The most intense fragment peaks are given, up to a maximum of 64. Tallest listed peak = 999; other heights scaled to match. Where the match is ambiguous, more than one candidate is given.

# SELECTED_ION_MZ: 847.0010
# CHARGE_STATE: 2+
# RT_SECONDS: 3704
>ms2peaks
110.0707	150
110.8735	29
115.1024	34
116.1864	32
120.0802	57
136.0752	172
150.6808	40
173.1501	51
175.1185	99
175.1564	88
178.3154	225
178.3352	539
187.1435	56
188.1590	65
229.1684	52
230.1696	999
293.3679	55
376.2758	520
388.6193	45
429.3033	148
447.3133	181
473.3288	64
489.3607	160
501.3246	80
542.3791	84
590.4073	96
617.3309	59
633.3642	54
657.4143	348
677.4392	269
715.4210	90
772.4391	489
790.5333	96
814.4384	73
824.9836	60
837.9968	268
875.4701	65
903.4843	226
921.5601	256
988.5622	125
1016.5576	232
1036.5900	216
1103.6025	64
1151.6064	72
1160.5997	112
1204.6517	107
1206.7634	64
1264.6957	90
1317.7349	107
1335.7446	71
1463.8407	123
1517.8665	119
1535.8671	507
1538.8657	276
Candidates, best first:
1. K[TMT6plex]ALDDMISTLK[TMT6plex] | leaning
2. [TMT6plex]-KALDDMISTLK[TMT6plex] | doubtful
These differ only in where the modification sits.
From protein: T-complex protein 1 subunit gamma (CCT3, P49368)
Location: 128-138
Species: Homo sapiens
Precursor neutral mass: 1691.987 Da
Ion assignments (top candidate): {"y1 +K[TMT6plex]": 376.2758, "y2 +L": 489.3607, "y3 +T": 590.4073, "y4 +S": 677.4392, "y5 +I": 790.5333, "y6 +M": 921.5601, "y7 +D": 1036.5900, "y8 +D": 1151.6064, "y9 +L": 1264.6957, "y10 +A": 1335.7446, "b2 +K[TMT6plex]A": 429.3033, "b3 +L": 542.3791, "b4 +D": 657.4143, "b5 +D": 772.4391, "b6 +M": 903.4843, "b7 +I": 1016.5576, "b8 +S": 1103.6025, "b9 +T": 1204.6517, "b10 +L": 1317.7349, "precursor-H2O++": 837.9968, "intact tag": 230.1696}

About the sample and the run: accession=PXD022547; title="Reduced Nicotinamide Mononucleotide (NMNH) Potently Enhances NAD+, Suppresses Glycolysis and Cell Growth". Origin (species): Homo sapiens. The study tests whether reduced nicotinamide mononucleotide (NMNH) raises NAD+ and NADH more strongly than NMN and how it affects glycolysis, the TCA cycle and cell growth. Proteomics of human cultured cells treated with NMNH or control used TMT sixplex labelling, so each run holds a mix of conditions, apparently split into HPLC fractions. Sample conditions: material: cultured cells. The protease here was trypsin. Instrument: Orbitrap Fusion Lumos; fragmentation: HCD.